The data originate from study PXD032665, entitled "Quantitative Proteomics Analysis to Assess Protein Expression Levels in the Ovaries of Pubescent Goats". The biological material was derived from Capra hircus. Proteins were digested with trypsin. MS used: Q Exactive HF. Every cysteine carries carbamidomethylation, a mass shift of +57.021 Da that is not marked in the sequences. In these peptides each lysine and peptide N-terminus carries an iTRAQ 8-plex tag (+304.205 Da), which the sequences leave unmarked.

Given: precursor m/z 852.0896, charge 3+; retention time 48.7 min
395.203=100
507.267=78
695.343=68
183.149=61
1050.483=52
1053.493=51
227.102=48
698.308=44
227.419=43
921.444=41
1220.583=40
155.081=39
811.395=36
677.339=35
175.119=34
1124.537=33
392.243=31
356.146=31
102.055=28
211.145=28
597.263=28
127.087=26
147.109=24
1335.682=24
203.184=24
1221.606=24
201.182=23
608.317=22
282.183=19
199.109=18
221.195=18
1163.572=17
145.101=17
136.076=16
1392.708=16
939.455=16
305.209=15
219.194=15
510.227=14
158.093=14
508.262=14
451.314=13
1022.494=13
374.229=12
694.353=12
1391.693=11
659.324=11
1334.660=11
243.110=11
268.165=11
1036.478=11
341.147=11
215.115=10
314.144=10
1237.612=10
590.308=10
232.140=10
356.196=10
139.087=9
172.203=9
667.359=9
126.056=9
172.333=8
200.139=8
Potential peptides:
#1 SN[+0.9840]TSPEELGPLANQLTSDYGR (firm)
PTMs: deamidation on N2; Molecular formula: C101[13C]7H172N29[15N]O41; Mass error: -1.2 ppm; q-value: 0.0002; Order not fixed by the main ion series: P5-E6
Annotated peaks: 102.055 (imm(E)), 127.087 (int. GP-28), 136.076 (imm(Y)), 155.081 (int. GP), 158.093 (y1-17), 175.119 (y1), 183.149 (int. PL-28), 199.109 (int. PE-28), 211.145 (int. PL), 215.115 (y2-17), 227.102 (int. PE), 232.140 (y2), 243.110 (int. NQ), 268.165 (int. LGP), 282.183 (int. PLA), 305.209 (cleaved tag), 314.144 (int. ANQ), 341.147 (y6-17^2), 356.146 (int. PEE), 392.243 (b1), 395.203 (y3), 507.267 (b2), 510.227 (y4), 590.308 (b3-18), 597.263 (y5), 608.317 (b3), 659.324 (y12-17^2), 667.359 (a4), 677.339 (b4-18), 695.343 (b4), 698.308 (y6), 811.395 (y7), 921.444 (b6), 939.455 (y8), 1022.494 (a7), 1036.478 (y9-17), 1050.483 (b7), 1053.493 (y9), 1124.537 (y10), 1163.572 (b8), 1220.583 (b9), 1237.612 (y11), 1334.660 (y12), 1391.693 (y13), 1392.708 (y13+i)